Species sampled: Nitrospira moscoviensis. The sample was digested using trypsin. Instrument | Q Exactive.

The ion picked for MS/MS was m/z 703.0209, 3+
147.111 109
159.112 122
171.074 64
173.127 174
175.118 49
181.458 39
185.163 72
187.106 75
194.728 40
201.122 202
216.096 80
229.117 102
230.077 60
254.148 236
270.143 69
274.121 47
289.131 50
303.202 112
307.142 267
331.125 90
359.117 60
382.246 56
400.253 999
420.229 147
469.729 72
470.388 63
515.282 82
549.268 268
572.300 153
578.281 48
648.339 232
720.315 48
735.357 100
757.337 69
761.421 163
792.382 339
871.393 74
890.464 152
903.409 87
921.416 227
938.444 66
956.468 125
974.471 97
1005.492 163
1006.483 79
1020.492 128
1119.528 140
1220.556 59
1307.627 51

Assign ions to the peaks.
147.11 y1+ | 303.20 y2+ | 400.25 y3+ | 515.28 y4+ | 572.30 y5+ | 735.36 y6+ | 792.38 y7+ | 921.42 y8+ | 1020.49 y9+ | 201.12 b2+ | 974.47 b9+ | 903.41 y8-H2O+ | 956.47 b9-H2O+ | 173.13 a2+ | 229.12 internal ID | 230.08 internal DN | 254.15 internal PK[Formyl]

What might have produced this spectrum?
VTIDKDNSTIVEGYGDPK[Formyl]K
ID confidence: probable, 90%

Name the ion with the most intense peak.
m/z 400.253 = y3+; the last 3 residues (PKK), charge 1+.

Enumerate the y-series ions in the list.
y1, y2, y3, y4, y5, y6, y7, y8 and y9.

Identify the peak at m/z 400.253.
The signal at m/z 400.253 corresponds to y3+, namely the last 3 residues (PKK), charge 1+.

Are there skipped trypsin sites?
1 in total, after K5.